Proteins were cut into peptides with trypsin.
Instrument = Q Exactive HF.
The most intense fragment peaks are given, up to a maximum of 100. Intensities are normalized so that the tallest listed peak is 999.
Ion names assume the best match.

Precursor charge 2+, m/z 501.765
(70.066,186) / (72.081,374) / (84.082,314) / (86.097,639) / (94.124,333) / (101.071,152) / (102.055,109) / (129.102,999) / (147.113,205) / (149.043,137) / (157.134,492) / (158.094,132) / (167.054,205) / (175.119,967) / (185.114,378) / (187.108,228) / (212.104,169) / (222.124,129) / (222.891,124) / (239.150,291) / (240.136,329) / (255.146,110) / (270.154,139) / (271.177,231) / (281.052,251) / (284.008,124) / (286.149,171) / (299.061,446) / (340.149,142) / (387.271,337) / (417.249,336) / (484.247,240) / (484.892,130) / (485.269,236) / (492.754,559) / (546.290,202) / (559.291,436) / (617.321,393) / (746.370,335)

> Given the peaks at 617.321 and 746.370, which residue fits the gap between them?
Spacing 129.049 -> glutamate (E), residue mass 129.043.

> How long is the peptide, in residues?
8 amino acid residues.

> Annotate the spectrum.
175.119,y1
86.097,imm. L/I
617.321,y5
417.249,y3
746.370,y6
240.136,b2-NH3
84.082,imm. K-NH3
239.150,b2-H2O
546.290,y4
286.149,y2-H2O
101.071,a1
158.094,y1-NH3
102.055,imm. E

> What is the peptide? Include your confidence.
QKEAELER (prob. 99%)

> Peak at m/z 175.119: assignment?
The signal at m/z 175.119 corresponds to y1, namely the last residue (R), charge 1+.

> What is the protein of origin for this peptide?
Ribonuclease Y (rny, Q04J36, Streptococcus pneumoniae), residues 156 to 163.